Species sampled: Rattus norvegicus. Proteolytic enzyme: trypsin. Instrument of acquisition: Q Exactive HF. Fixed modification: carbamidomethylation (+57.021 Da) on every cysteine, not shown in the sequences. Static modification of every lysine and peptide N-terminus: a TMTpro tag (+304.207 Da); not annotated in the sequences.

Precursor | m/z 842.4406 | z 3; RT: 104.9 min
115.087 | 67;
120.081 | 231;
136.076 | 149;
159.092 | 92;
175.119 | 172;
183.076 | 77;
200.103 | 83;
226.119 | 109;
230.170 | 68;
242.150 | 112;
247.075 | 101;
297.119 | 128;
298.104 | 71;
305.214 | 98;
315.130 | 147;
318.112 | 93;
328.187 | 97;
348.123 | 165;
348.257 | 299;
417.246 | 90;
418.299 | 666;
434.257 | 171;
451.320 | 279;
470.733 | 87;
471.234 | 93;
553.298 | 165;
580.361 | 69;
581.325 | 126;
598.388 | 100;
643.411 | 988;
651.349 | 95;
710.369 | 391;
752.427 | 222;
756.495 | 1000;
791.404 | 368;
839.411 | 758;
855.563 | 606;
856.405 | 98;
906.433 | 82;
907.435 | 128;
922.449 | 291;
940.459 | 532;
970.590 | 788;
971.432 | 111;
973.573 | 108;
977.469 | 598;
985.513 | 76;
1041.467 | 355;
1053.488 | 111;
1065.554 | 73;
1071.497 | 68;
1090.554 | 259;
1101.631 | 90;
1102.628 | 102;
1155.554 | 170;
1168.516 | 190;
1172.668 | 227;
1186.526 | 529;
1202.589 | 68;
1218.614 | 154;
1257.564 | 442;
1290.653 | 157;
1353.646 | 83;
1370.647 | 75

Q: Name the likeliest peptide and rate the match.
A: LPQLVDMAAQIADGM(ox)AYIER (confidence 99%)

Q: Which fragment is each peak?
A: y(1) at 175.119, y(3) at 417.246, y(5) at 651.349, y(9) at 1041.467, y(12) at 1353.646, b(1) at 418.299, b(3) at 643.411, b(4) at 756.495, b(5) at 855.563, b(6) at 970.590, b(7) at 1101.631, b(8) at 1172.668, y(7)-64 at 791.404, y(8)-64 at 906.433, y(9)-64 at 977.469, y(10)-64 at 1090.554, y(11)-64 at 1218.614, int. DMA at 318.112, int. LVD at 328.187, int. PQLVD at 553.298, imm. Y at 136.076, intact tag at 305.214, b(7) isotope at 1102.628

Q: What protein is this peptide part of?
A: Tyrosine-protein kinase Yes (Yes1, F1LM93), residues 368 to 387.